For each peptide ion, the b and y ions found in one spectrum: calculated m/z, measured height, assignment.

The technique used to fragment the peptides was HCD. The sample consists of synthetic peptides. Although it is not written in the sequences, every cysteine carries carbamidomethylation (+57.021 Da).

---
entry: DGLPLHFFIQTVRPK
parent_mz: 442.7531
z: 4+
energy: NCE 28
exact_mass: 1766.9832
ms2:
  147.113: 8  # y1+
  173.056: 9  # b2+
  244.166: 2  # y2+
  250.171: 1  # y4++
  286.140: 8  # b3+
  300.695: 4  # y5++
  364.724: 12  # y6++
  379.226: 1  # y9+++
  400.267: 5  # y3+
  421.266: 5  # y7++
  424.912: 9  # y10+++
  462.607: 3  # y11+++
  494.801: 3  # y8++
  494.958: 100  # y12+++
  496.277: 2  # b5+
  499.335: 13  # y4+
  532.652: 6  # y13+++
  568.335: 8  # y9++
  600.383: 38  # y5+
  636.864: 19  # y10++
  693.406: 6  # y11++
  728.441: 20  # y6+
  741.933: 8  # y12++
  841.525: 3  # y7+
  988.594: 1  # y8+

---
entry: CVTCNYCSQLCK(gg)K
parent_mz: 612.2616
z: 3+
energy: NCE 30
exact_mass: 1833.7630
ms2:
  147.113: 25  # y1+
  260.106: 48  # b2+
  275.144: 5  # y3++
  361.154: 28  # b3+
  389.251: 41  # y2+
  519.247: 12  # y7++
  521.185: 12  # b4+
  549.281: 88  # y3+
  600.779: 9  # y8++
  635.228: 52  # b5+
  662.365: 92  # y4+
  737.815: 9  # y10++
  788.339: 32  # y11++
  790.424: 26  # y5+
  798.291: 40  # b6+
  877.456: 100  # y6+
  1037.487: 58  # y7+
  1200.550: 15  # y8+
  1314.593: 11  # y9+

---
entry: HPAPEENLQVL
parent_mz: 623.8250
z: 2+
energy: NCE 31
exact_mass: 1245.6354
ms2:
  132.102: 10  # y1+
  231.170: 26  # y2+
  235.119: 15  # b2+
  306.156: 8  # b3+
  359.229: 4  # y3+
  388.172: 17  # b7++
  444.714: 22  # b8++
  532.251: 13  # b5+
  661.294: 21  # b6+
  775.337: 100  # b7+
  888.421: 35  # b8+
  1016.480: 61  # b9+
  1115.548: 6  # b10+

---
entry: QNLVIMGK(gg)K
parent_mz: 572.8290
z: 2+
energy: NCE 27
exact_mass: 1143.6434
ms2:
  147.113: 16  # y1+
  243.109: 25  # b2+
  356.193: 22  # b3+
  389.251: 8  # y2+
  446.272: 33  # y3+
  455.261: 12  # b4+
  577.313: 65  # y4+
  690.397: 100  # y5+
  789.465: 48  # y6+
  902.549: 31  # y7+
  998.545: 4  # b8+
  1016.592: 5  # y8+

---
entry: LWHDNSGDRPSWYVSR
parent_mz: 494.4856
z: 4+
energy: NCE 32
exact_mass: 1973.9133
ms2:
  175.119: 20  # y1+
  181.113: 3  # y3++
  219.118: 7  # b3++
  262.151: 55  # y2+
  262.645: 4  # y4++
  276.632: 4  # b4++
  300.171: 5  # b2+
  361.219: 100  # y3+
  437.230: 12  # b3+
  524.283: 59  # y4+
  525.778: 26  # y8++
  552.257: 9  # b4+
  559.257: 59  # y14+++
  583.291: 14  # y9++
  611.802: 61  # y10++
  621.284: 55  # y15+++
  633.286: 22  # b11++
  655.318: 32  # y11++
  710.362: 4  # y5+
  712.339: 44  # y12++
  726.326: 17  # b12++
  769.853: 71  # y13++
  838.382: 15  # y14++
  894.447: 13  # y7+

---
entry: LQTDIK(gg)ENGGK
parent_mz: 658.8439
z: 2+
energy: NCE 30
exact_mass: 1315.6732
ms2:
  147.113: 4  # y1+
  204.134: 9  # y2+
  242.150: 46  # b2+
  261.156: 6  # y3+
  343.198: 6  # b3+
  375.199: 11  # y4+
  430.235: 3  # y7++
  458.225: 6  # b4+
  504.241: 15  # y5+
  538.273: 6  # y9++
  571.309: 1  # b5+
  602.302: 7  # y10++
  746.379: 29  # y6+
  859.463: 17  # y7+
  974.490: 25  # y8+
  1075.538: 100  # y9+
  1170.575: 1  # b10+
  1203.596: 1  # y10+

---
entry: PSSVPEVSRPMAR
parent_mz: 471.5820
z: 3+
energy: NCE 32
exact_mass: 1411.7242
ms2:
  175.119: 12  # y1+
  185.092: 8  # b2+
  272.124: 5  # b3+
  408.729: 7  # y7++
  474.249: 7  # y4+
  521.777: 64  # y9++
  571.311: 9  # y10++
  614.827: 48  # y11++
  658.343: 100  # y12++
  717.382: 1  # y6+
  1042.546: 4  # y9+

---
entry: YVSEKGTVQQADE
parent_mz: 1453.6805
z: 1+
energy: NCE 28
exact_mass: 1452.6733
ms2:
  479.214: 11  # b4+
  607.309: 11  # b5+
  664.330: 22  # b6+
  765.378: 48  # b7+
  847.379: 30  # y8+
  864.446: 100  # b8+
  975.474: 55  # y9+
  992.505: 56  # b9+
  1104.517: 12  # y10+
  1120.563: 59  # b10+
  1191.549: 88  # y11+
  1306.627: 72  # b12+

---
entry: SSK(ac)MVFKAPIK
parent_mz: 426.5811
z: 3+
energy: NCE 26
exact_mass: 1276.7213
ms2:
  147.113: 48  # y1+
  175.071: 19  # b2+
  214.647: 3  # y4++
  260.197: 5  # y2+
  278.694: 10  # y5++
  345.177: 14  # b3+
  352.229: 6  # y6++
  357.250: 34  # y3+
  401.763: 10  # y7++
  428.287: 37  # y4+
  461.247: 5  # b8++
  467.283: 28  # y8++
  476.217: 14  # b4+
  552.336: 100  # y9++
  556.382: 17  # y5+
  575.286: 4  # b5+
  595.852: 86  # y10++
  703.450: 35  # y6+
  802.519: 29  # y7+
  921.486: 5  # b8+
  933.559: 24  # y8+

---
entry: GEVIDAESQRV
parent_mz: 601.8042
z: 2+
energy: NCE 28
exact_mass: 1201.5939
ms2:
  187.071: 38  # b2+
  274.187: 5  # y2+
  286.140: 77  # b3+
  399.224: 12  # b4+
  402.246: 4  # y3+
  459.238: 8  # y8++
  489.278: 21  # y4+
  508.772: 7  # y9++
  514.251: 4  # b5+
  543.265: 2  # b10++
  585.288: 4  # b6+
  618.321: 23  # y5+
  689.358: 34  # y6+
  714.330: 2  # b7+
  801.362: 1  # b8+
  804.385: 100  # y7+
  917.469: 51  # y8+
  1016.537: 9  # y9+